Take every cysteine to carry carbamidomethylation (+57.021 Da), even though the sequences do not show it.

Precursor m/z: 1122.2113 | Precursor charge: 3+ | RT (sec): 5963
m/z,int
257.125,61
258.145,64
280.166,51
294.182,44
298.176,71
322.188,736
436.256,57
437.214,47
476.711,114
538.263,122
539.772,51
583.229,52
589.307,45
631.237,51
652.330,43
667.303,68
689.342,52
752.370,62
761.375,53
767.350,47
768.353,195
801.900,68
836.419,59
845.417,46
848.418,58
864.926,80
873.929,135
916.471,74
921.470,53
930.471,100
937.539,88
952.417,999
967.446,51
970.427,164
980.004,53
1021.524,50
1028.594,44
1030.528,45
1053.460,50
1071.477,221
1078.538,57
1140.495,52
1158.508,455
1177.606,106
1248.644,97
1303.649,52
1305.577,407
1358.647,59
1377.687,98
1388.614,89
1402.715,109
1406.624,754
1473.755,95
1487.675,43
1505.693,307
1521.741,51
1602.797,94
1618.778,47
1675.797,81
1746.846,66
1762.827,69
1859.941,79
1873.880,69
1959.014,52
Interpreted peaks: 322.188 [y2 +FR], 437.214 [y3 +D], 538.263 [y4 +T], 667.303 [y5 +E], 768.353 [y6 +T], 970.427 [y7 +W(+15.99)], 1071.477 [y8 +T], 1158.508 [y9 +S], 1305.577 [y10 +F], 1406.624 [y11 +T], 1505.693 [y12 +V], 1618.778 [y13 +L], 1675.797 [y14 +G], 1762.827 [y15 +S], 1521.741 [y27++], 436.256 [b5], 1028.594 [b11], 1303.649 [b13 +CD], 652.330 [b13++], 1402.715 [b14 +V], 1473.755 [b15 +A], 1602.797 [b16 +E], 801.900 [b16++], 845.417 [b17++ +S], 1746.846 [b18 +G], 873.929 [b18++], 1859.941 [b19 +L], 930.471 [b19++], 1959.014 [b20 +V], 980.004 [b20++], 1030.528 [b21++ +T], 952.417 [y7-H2O], 476.711 [y7-H2O++], 1053.460 [y8-H2O], 1140.495 [y9-H2O], 1388.614 [y11-H2O], 1487.675 [y12-H2O], 836.419 [b17-H2O++], 864.926 [b18-H2O++], 921.470 [b19-H2O++], 1021.524 [b21-H2O++], 258.145 [int SGL], 280.166 [int PLS-H2O], 298.176 [int PLS]
Best hit: GPAPLSLALAHCDVAESGLVTFSTW(+15.99)TETDFR [0.90]
Modified residues: oxidation on W25
Molecular formula: C149H226N38O49S
Calculated mass: 3363.6082 Da
Error: +1.2 ppm
Species: Chlamydomonas reinhardtii
Measured neutral mass: 3363.612 Da
Order taken from the database: G1-P4, S6-H11, C12-D13, F30-R31

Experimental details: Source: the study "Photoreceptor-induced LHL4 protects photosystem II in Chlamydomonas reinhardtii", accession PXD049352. The sample was sourced from Chlamydomonas reinhardtii. The digesting enzyme was trypsin. Data were collected on Orbitrap Exploris 480.